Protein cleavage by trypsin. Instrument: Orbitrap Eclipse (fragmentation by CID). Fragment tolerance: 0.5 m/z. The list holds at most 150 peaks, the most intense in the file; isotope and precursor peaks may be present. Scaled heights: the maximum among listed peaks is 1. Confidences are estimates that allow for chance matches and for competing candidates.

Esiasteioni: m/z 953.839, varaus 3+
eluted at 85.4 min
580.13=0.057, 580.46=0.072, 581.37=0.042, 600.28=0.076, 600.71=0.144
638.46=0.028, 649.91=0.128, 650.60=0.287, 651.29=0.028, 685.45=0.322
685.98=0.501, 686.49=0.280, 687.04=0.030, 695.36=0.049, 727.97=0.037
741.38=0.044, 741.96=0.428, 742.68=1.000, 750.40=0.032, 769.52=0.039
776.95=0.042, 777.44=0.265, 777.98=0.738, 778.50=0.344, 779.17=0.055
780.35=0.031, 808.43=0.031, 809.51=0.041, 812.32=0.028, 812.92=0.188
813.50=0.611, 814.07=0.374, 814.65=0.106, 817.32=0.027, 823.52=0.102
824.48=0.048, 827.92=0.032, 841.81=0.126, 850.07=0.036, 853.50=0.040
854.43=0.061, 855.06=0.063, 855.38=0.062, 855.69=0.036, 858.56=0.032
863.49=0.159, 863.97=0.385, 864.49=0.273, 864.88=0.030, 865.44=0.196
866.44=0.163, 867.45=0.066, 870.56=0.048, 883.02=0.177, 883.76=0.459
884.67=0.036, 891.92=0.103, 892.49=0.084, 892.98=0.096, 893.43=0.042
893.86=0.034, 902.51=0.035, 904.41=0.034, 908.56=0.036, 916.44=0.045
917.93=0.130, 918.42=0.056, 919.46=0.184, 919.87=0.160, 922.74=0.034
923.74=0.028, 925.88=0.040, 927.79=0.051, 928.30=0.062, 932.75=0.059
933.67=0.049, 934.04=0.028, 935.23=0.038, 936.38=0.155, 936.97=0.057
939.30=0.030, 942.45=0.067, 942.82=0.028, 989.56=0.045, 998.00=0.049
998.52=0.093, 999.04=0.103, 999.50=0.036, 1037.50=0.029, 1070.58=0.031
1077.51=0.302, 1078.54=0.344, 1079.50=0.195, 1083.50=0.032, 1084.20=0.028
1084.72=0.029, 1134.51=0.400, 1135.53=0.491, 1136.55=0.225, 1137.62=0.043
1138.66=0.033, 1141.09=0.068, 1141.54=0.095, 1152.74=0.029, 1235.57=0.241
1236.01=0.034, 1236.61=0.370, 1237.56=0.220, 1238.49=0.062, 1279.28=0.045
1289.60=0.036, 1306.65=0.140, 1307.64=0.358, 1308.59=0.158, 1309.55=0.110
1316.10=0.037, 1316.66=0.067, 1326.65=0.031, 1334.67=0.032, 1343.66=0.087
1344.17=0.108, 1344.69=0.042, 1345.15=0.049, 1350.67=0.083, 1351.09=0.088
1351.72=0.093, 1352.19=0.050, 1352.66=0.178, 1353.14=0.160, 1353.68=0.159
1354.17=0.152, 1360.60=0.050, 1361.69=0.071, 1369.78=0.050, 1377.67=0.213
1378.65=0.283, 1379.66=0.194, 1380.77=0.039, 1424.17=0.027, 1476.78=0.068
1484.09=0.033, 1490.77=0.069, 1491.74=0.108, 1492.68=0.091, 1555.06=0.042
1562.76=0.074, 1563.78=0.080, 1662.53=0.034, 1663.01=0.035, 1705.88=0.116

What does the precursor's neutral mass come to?
Neutral mass = 3 × (m/z − 1.00728) = 2858.495 Da.

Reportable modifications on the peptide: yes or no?
Yes. To report: a TMTpro tag on the N-terminus and a TMTpro tag on K1.

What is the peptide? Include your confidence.
(tmtpro)-K(tmtpro)EGFEVAIAATGPDGLDEFER (99%)

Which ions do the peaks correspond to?
600.71 -> b5++, 649.91 -> b6++, 685.45 -> b7++, 695.36 -> y5+, 741.96 -> b8++, 777.44 -> b9++, 808.43 -> y6+, 812.92 -> b10++, 863.97 -> b11++, 883.02 -> b12-H2O++, 891.92 -> b12++, 998.52 -> b14++, 1070.58 -> b4+, 1077.51 -> y9+, 1134.51 -> y10+, 1235.57 -> y11+, 1306.65 -> y12+, 1343.66 -> b20++, 1351.72 -> b7-H2O+, 1369.78 -> b7+, 1377.67 -> y13+, 1490.77 -> y14+